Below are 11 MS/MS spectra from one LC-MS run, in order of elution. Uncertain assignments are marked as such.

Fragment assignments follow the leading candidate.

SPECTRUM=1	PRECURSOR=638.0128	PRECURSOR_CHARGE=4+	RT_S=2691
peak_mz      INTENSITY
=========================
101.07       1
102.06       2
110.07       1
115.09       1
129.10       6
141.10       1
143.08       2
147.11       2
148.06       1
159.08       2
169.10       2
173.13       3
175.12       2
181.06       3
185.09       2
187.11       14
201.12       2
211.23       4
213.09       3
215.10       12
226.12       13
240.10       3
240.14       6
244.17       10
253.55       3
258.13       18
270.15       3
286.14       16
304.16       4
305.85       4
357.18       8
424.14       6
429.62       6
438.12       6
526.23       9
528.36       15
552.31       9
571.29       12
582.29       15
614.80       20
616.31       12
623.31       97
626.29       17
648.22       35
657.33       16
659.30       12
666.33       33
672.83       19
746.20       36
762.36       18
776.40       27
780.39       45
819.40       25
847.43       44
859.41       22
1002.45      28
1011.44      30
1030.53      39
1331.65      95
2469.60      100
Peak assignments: no assignments
Top hit: no confident match
Some peaks fit a peptide that may have been co-isolated: DVAAPQPATSQASQQSAQK (3+), giving y1 147.11, b2 215.10, b3 286.14, b4 357.18, b6 582.29, y8 847.43, y13 1331.65

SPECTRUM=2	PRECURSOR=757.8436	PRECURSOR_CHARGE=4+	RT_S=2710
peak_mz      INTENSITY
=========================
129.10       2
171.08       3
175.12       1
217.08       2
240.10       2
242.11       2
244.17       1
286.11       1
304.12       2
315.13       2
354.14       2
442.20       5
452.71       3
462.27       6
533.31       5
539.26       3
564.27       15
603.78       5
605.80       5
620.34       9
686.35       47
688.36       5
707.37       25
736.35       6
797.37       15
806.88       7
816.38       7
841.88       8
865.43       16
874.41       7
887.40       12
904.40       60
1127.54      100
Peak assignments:
| m/z | ion |
|---|---|
| 175.12 | y1 +R |
| 462.27 | y4 +SSL |
| 533.31 | y5 +A |
| 620.34 | y6 +S |
| 707.37 | y7 +S |
| 865.43 | y9 +SA |
| 304.12 | b3 +STD |
| 171.08 | b2-H2O |
| 286.11 | b3-H2O |
Top hit: STDPPTC(+57.02)PKPSHHASSASC(+57.02)ASSASSASSLR, probability 60%

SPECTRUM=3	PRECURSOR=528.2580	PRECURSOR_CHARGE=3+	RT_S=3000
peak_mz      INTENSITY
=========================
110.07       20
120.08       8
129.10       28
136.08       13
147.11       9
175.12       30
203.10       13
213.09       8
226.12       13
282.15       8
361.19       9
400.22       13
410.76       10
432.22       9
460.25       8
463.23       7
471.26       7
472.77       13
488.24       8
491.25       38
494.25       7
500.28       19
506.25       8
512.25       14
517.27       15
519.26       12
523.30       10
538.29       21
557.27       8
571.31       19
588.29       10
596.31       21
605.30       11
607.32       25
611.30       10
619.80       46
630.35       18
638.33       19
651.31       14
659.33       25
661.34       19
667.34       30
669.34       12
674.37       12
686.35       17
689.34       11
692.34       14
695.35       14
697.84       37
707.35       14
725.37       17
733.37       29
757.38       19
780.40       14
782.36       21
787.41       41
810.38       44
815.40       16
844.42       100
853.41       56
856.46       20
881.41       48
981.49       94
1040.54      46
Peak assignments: no assignments
Top hit: no confident match
Some peaks fit a peptide that may have been co-isolated: LAGVAGEHGNGVGVGER (3+), giving y1 175.12, y4 460.25, y5 517.27, y8 787.41, y9 844.42, y10 981.49

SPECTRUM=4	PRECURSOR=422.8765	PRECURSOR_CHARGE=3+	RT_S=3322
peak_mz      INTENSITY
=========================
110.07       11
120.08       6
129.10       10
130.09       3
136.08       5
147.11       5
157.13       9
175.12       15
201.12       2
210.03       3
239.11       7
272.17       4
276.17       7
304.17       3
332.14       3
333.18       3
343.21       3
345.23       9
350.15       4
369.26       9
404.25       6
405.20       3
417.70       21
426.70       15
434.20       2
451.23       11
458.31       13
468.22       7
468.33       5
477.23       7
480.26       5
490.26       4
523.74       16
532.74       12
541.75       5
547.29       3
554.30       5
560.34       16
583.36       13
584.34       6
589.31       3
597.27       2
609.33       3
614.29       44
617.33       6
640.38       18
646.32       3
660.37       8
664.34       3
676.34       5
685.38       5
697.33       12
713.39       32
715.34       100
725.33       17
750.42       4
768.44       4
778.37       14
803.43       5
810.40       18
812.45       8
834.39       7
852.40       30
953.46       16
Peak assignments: no assignments
Top hit: no confident match

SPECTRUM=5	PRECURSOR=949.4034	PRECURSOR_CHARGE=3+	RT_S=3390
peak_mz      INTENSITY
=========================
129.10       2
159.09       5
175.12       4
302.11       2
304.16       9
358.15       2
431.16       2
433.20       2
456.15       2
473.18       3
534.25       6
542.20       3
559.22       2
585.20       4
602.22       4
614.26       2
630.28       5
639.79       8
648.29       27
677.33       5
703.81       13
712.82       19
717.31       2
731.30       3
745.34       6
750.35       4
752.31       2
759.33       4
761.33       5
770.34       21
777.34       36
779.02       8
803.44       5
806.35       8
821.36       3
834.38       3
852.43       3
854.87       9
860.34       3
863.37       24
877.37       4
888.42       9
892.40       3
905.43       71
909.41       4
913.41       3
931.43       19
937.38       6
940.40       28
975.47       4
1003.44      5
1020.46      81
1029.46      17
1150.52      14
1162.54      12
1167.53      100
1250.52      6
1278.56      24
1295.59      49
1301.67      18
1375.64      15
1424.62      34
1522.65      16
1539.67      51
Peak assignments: no assignments
Top hit: none found

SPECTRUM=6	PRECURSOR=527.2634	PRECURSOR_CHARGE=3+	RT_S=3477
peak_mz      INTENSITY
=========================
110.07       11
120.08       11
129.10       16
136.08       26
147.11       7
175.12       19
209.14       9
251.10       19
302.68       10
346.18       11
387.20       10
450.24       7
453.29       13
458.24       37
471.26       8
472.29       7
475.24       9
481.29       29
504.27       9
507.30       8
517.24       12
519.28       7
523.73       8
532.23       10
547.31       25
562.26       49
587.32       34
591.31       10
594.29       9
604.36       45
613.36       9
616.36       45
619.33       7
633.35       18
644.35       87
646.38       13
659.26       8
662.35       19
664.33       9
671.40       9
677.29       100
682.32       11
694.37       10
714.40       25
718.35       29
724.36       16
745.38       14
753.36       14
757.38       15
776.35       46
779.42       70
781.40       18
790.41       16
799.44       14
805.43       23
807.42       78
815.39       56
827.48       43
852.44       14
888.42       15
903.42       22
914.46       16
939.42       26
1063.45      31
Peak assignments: no assignments
Top hit: no peptide assigned
Some peaks fit a peptide that may have been co-isolated: RGPGLYYVDSEGNR (3+), giving y1 175.12, y3 346.18, b5 481.29, y5 562.26, b6 644.35, y6 677.29, y7 776.35, b7 807.42

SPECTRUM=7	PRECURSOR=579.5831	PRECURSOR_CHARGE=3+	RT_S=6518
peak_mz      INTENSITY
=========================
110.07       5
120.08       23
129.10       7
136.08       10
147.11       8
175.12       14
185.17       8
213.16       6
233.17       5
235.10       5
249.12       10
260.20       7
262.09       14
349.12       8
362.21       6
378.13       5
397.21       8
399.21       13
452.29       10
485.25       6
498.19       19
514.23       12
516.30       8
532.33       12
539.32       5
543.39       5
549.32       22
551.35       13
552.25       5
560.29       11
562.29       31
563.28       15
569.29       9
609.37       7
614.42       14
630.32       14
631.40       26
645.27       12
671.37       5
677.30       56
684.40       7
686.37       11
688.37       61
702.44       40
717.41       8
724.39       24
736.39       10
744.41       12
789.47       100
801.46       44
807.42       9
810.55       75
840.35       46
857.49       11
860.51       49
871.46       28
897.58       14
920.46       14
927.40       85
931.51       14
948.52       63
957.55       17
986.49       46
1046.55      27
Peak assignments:
| m/z | ion |
|---|---|
| 175.12 | y1 +R |
| 399.21 | y3 +SH |
| 514.23 | y4 +D |
| 677.30 | y5 +Y |
| 840.35 | y6 +Y |
| 927.40 | y7 +S |
| 498.19 | b5-H2O |
| 645.27 | b6-H2O |
| 110.07 | immonium H |
| 120.08 | immonium F |
| 136.08 | immonium Y |
Top hit: QSANDFFSYYDSHR, probability 90%
Monoisotopic mass: 1735.7227 Da; Source protein: Nuclear pore complex protein Nup205 (NUP205, Q92621); Order not fixed by the main ion series: Q1-F7, S12-H13
Further peaks fit a co-eluting peptide: ATDFDVLSYK (2+), giving y1 147.11, y3 397.21, y6 724.39, y7 871.46, y8 986.49

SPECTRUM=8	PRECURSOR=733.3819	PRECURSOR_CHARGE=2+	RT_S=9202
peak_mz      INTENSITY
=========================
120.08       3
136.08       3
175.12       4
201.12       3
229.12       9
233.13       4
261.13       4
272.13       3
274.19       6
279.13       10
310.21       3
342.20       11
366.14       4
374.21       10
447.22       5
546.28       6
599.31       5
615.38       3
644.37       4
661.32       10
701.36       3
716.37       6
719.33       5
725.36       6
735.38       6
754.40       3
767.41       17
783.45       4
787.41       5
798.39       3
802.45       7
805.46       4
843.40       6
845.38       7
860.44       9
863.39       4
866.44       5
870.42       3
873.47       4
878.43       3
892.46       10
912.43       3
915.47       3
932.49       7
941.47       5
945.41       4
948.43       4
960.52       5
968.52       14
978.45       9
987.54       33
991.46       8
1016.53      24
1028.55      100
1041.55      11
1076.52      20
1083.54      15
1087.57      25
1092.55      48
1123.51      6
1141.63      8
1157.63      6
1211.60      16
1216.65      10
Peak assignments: no assignments
Top hit: unknown

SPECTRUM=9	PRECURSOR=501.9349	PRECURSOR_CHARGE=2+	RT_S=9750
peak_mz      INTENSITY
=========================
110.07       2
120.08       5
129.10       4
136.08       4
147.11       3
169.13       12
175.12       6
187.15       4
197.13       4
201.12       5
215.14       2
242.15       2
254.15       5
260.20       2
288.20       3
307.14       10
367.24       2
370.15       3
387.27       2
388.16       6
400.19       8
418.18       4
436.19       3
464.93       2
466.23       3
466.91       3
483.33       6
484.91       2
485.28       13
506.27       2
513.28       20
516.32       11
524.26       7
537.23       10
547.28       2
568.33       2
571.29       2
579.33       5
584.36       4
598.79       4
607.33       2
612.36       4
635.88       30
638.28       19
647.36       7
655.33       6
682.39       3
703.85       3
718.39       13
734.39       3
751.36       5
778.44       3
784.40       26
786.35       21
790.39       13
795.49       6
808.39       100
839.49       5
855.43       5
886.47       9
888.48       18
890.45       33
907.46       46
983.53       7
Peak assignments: no assignments
Top hit: not identified

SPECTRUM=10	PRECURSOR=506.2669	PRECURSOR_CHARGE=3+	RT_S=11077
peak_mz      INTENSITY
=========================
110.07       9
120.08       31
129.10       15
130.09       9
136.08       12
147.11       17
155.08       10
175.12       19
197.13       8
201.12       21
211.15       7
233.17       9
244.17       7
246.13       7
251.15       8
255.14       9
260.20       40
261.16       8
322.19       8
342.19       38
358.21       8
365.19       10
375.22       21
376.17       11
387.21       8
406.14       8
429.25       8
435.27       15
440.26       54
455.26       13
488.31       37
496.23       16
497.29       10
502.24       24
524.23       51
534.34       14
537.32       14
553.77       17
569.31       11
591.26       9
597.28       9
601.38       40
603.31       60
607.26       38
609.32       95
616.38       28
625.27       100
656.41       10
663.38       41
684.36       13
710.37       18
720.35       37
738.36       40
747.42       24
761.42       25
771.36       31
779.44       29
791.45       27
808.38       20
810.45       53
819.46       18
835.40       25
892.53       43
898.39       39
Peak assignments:
| m/z | ion |
|---|---|
| 147.11 | y1 +K |
| 260.20 | y2 +I |
| 375.22 | y3 +D |
| 488.31 | y4 +L |
| 601.38 | y5 +L |
| 761.42 | y6 +C(+57.02) |
| 129.10 | y1-H2O |
| 130.09 | y1-NH3 |
| 429.25 | y7-NH3²⁺ |
| 524.23 | b5-H2O |
| 625.27 | b6-H2O |
| 738.36 | b7-H2O |
| 898.39 | b8-H2O |
| 387.21 | internal-LC(+57.02)L |
| 502.24 | internal-C(+57.02)LLD |
| 110.07 | immonium H |
| 120.08 | immonium F |
Top hit: EAGFHTLC(+57.02)LLDIK, probability 90%
Monoisotopic mass: 1515.7756 Da; Order not fixed by the main ion series: E1-L7

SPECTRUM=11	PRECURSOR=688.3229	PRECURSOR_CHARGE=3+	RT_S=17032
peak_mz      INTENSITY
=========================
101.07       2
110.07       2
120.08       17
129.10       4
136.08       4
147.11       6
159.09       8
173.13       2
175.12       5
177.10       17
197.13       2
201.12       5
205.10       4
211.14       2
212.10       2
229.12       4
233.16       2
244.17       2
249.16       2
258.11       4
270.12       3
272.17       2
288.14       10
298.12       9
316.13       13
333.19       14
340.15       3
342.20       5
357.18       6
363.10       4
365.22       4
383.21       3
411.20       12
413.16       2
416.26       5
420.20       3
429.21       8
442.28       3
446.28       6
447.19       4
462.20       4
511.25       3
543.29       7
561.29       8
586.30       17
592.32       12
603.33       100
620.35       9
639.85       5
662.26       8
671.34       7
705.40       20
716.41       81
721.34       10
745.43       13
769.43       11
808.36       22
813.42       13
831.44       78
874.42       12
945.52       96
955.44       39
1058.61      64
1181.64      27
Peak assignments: no assignments
Top hit: no peptide assigned

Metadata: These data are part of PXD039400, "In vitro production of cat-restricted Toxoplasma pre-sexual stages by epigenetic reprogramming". Organisms in this study: Homo sapiens and Toxoplasma gondii RH. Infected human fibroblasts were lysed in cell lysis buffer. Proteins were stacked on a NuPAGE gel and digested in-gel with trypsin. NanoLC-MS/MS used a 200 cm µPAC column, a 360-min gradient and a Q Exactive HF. Cleavage enzyme: trypsin. The data come from Q Exactive HF.